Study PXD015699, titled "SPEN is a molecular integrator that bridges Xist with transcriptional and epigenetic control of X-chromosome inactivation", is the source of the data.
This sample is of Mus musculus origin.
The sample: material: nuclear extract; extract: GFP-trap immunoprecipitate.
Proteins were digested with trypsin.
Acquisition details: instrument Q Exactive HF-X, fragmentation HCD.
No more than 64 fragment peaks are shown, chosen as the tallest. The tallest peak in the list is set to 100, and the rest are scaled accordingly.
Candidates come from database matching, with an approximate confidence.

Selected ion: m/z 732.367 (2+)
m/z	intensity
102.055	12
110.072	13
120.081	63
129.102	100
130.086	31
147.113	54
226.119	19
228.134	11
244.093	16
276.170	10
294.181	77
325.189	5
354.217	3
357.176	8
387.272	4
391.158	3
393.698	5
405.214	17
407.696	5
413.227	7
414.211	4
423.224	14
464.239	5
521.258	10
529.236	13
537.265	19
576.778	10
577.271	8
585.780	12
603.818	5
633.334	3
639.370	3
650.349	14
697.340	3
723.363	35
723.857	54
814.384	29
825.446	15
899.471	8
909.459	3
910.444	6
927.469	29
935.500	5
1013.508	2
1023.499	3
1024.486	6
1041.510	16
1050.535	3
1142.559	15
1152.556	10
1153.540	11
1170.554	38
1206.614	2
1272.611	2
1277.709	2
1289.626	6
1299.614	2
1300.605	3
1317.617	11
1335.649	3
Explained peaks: 129.102 y1-H2O; 294.181 y2; 120.081 immonium F; 147.113 y1; 723.857 parent-NH3^2; 1170.554 b9; 723.363 parent-H2O^2; 130.086 y1-NH3; 814.384 b6; 927.469 b7; 537.265 y4; 405.214 y3-H2O; 1041.510 b8; 244.093 NE internal; 1142.559 a9; 650.349 y5; 423.224 y3; 529.236 b4; 585.780 b9^2; 102.055 immonium E; 228.134 LN internal; 1317.617 b10; 1153.540 b9-NH3; 276.170 y2-H2O; 1152.556 b9-H2O; 576.778 b9-H2O^2; 521.258 b8^2; 899.471 a7; 577.271 b9-NH3^2; 357.176 LNE internal; 1289.626 a10; 910.444 b7-NH3; 1024.486 b8-NH3; 464.239 b7^2; 407.696 b6^2; 935.500 y7; 603.818 y9^2; 414.211 b3; 1300.605 b10-NH3; 391.158 NEF internal; 909.459 b7-H2O; 1023.499 b8-H2O; 1050.535 y8; 1206.614 y9; 1299.614 b10-H2O
Top hit: QERDWVLNEFK
Match probability: 0.99
Modifications: none | Molecular formula: C66H98N18O20 | Calculated mass: 1462.7205 Da | Backbone bonds with an ion: 8 of 10 | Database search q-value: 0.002 | Protein: Probable ATP-dependent RNA helicase DDX5 (Ddx5, Q61656) | Order not shown by the fragments: Q1-E2, W5-V6